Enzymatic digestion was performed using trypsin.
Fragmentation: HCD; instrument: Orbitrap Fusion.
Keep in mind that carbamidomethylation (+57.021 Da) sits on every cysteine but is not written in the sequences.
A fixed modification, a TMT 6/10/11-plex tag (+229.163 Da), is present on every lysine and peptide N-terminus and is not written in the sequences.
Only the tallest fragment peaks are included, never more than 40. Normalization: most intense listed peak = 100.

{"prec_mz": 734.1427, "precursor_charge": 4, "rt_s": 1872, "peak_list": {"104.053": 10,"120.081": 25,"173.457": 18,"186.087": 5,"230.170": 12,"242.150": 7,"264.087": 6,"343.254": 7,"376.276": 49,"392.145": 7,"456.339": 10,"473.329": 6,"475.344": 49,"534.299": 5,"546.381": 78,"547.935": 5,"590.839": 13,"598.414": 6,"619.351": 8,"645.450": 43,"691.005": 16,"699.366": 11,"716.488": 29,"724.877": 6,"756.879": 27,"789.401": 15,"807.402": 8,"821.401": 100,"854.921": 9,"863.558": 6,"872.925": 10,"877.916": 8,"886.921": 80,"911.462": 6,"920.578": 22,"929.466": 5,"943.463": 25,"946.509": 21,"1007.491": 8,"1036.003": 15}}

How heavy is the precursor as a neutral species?
Mass (neutral) 2932.542 Da, computed as (m/z − 1.00728) × 4.

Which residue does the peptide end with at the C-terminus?
The residue is lysine (K).

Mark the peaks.
376.276 y1+, 475.344 y2+, 546.381 y3+, 645.450 y4+, 716.488 y5+, 863.558 y6+, 920.578 y7+, 598.414 b4+, 534.299 b8++, 590.839 b9++, 619.351 b10++, 699.366 b11++, 756.879 b12++, 821.401 b13++, 886.921 b14++, 943.463 b15++, 1007.491 b16++, 1036.003 b17++, 877.916 b14-H2O++, 186.087 int. QG, 242.150 int. LQ, 104.053 immonium M, 120.081 immonium F, 230.170 whole tag

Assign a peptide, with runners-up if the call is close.
VVGIHM(ox)QGLGCDEMLQGFAVAVK, 99%